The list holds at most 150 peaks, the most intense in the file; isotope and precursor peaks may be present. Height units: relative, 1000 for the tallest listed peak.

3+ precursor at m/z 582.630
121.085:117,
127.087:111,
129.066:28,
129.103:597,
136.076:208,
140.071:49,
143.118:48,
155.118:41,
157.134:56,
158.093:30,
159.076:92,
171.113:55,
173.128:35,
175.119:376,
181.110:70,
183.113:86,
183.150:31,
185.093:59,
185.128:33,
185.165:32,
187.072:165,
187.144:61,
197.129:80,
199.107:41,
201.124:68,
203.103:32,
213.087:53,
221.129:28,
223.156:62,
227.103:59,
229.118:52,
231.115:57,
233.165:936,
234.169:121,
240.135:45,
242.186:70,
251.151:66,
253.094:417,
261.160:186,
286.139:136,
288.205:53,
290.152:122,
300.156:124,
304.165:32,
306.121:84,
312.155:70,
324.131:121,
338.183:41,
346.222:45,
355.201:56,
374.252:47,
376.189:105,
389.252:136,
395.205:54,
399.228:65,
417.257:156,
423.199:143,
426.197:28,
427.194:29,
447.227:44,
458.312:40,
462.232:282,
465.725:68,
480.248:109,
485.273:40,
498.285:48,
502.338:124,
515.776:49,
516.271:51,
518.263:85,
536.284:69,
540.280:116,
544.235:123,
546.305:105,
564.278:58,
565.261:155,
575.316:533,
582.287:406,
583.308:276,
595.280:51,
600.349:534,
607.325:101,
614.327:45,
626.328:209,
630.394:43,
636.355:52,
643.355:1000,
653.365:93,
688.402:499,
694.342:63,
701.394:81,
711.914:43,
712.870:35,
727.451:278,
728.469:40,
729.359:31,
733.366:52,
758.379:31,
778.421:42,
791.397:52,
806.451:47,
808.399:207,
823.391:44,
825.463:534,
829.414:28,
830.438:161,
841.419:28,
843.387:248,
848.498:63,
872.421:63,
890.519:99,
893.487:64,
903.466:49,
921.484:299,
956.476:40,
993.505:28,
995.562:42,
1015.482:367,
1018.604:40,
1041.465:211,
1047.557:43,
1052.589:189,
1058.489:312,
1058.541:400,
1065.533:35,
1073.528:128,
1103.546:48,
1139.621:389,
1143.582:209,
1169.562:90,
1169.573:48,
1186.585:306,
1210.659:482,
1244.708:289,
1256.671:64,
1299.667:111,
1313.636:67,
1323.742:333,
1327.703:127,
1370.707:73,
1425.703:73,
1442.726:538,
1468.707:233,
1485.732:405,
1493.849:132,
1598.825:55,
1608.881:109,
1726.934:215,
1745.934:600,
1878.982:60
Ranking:
- FLDALKGENDPEAK[Carbamyl]R, probability 90%
Elemental formula: C75H120N22O26; Calculated monoisotopic mass: 1744.8744 Da; Explained intensity: 28%; Bond coverage: 13 of 14; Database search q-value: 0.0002; Measured neutral mass: 1744.868 Da
Labelled peaks: y_1-NH3 158.093 | y_1 175.119 | a_2 233.165 | a_2 13C 234.169 | b_2 261.160 | int(LDA) 300.156 | y_2 346.222 | b_3 376.189 | y_3 417.257 | b_4 447.227 | y_4 546.305 | y_5-NH3 626.328 | y_5 643.355 | b_6 688.402 | y_6 758.379 | y_14-NH3^2 791.397 | y_7 872.421 | y_9-NH3 1041.465 | y_9 1058.489 | b_10 1103.546 | y_10-NH3 1169.562 | y_10 1186.585 | y_11 1299.667 | y_12 1370.707 | y_13-NH3 1468.707 | y_13 1485.732 | y_14 1598.825

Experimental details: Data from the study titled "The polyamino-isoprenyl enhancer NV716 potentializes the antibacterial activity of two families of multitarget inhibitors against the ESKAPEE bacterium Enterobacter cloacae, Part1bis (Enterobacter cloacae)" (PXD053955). Sample organism: Enterobacter cloacae. Sample details: strain: ATCC 23355; material: cell lysate; extract: streptavidin enrichment of click-labelled proteins. The digestion used trypsin. Measured on Q Exactive Plus. Fragment m/z values are singly charged equivalents where a charge could be assigned, and as recorded otherwise.